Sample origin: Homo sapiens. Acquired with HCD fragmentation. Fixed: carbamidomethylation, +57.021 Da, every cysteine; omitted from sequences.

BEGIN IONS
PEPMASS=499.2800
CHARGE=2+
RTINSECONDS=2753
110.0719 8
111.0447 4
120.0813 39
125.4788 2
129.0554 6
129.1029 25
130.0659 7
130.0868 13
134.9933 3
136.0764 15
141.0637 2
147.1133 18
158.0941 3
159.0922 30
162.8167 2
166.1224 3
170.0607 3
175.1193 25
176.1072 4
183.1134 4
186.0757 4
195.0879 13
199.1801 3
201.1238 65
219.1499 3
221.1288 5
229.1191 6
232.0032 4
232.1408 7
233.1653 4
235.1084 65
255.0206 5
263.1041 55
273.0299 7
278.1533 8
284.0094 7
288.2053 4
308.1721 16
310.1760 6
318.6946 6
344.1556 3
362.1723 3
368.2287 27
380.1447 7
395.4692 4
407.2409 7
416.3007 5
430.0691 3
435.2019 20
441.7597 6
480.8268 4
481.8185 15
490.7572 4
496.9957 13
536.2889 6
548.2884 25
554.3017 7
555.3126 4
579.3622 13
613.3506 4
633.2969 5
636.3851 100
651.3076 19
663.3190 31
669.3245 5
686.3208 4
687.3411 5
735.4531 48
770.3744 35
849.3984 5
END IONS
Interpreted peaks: Imm-F = 120.0813 | Imm-Y = 136.0764 | y1-NH3 = 158.0941 | y1 = 175.1193 | a2 = 235.1084 | b2 = 263.1041 | y2 = 288.2053 | y5-NH3^2+ = 310.1760 | y5^2+ = 318.6946 | b3-H2O = 344.1556 | b3 = 362.1723 | y6^2+ = 368.2287 | y3 = 416.3007 | y7^2+ = 441.7597 | p-NH3^2+ = 490.7572 | y4 = 579.3622 | y5 = 636.3851 | y6 = 735.4531
Candidate peptides:
1. DFVGYKLR 0.99
Elemental formula: C47H72N12O12
Theoretical neutral mass: 996.5393 Da
Precursor error: +6.2 ppm
Cleavages seen: 7 of 7
Source protein: Bcl-2-like protein 2 (BCL2L2, Q92843)
Residues: 16-23
Species: Homo sapiens
Stretches of unproven order: none